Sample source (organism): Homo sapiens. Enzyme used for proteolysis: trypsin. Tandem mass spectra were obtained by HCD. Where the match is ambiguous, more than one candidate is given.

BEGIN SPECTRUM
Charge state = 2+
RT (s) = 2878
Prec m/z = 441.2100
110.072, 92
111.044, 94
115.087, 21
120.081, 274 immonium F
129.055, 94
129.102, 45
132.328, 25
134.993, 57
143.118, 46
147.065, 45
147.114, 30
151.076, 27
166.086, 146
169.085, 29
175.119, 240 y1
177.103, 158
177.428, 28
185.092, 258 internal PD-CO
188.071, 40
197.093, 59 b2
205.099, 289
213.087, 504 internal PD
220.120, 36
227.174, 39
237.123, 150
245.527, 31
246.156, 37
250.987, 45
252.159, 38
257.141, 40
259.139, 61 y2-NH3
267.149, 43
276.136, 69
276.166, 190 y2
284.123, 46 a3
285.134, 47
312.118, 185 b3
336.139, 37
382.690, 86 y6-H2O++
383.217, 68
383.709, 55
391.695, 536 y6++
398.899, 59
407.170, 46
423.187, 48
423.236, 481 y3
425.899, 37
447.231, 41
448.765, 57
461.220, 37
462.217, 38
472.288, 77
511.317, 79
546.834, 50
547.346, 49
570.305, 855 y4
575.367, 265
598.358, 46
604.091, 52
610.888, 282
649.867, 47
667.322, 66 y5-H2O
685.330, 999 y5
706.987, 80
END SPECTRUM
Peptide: (ac)-GPDFFTR (99%)
Molecular formula: C41H56N10O12; Calculated mass: 880.4079 Da; Mass error: -2.8 ppm; Intensity explained: 59%; Backbone bonds with an ion: 6 of 6; Protein: Azurocidin (AZU1, P20160); Protein positions: 225-231; Species: Homo sapiens; Measured neutral mass: 880.405 Da